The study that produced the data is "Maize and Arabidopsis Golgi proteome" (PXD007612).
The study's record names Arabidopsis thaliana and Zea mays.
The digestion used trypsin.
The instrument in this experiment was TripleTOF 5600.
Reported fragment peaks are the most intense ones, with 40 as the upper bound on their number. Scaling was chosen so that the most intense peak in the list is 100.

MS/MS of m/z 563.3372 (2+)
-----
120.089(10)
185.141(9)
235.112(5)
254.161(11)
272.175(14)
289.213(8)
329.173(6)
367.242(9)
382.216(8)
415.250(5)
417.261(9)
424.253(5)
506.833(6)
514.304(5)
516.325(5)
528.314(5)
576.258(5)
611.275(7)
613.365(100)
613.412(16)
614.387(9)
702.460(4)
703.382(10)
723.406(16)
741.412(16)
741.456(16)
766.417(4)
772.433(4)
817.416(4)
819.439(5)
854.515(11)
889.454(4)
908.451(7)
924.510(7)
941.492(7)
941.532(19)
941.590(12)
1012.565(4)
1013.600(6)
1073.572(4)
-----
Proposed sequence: LASLQPVEIR 0.99
Formula: C50H88N14O15
Theoretical neutral mass: 1124.6554 Da
Intensity explained: 47%
Cleavages seen: 7 of 9
Precursor neutral mass: 1124.660 Da
Order not fixed by the main ion series: E8-R10
Peak identities:
- y3, 417.261
- y4, 516.325
- y5, 613.365
- y6, 741.412
- y7, 854.515
- y8, 941.532
- y9, 1012.565
- y6-H2O, 723.406
- y8-NH3, 924.510
- b4-H2O, 367.242